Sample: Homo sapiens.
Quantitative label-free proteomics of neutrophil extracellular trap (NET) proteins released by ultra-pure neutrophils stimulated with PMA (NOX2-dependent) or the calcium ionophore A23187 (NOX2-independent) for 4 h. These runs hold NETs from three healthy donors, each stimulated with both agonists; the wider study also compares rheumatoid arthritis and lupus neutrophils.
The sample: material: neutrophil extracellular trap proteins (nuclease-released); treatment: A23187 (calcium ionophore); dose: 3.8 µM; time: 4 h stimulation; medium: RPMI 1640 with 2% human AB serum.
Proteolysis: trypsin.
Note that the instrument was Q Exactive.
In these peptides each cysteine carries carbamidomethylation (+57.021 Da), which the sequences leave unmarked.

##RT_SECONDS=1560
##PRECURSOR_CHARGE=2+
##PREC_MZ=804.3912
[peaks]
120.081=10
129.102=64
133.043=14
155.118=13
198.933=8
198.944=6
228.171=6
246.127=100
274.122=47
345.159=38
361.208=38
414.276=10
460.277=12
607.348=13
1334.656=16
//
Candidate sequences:
  CLAENAGDVAFVKDV 0.90
Modified residues: only the fixed ones | Chemical formula: C69H110N18O24S | Precursor error: +1.1 ppm | Intensity explained: 75% | Cleavages seen: 5 of 14 | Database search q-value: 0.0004 | Organism: Homo sapiens | Specificity: one end was not made by the enzyme | Order not shown by the fragments: C1-L2, E4-A10, K13-V15
Ion assignments: 120.081 (imm. F), 133.043 (a(1)), 228.171 (internal VK), 246.127 (a(2)), 274.122 (b(2)), 345.159 (b(3)), 361.208 (y(3)), 460.277 (y(4)), 607.348 (y(5)), 1334.656 (y(13))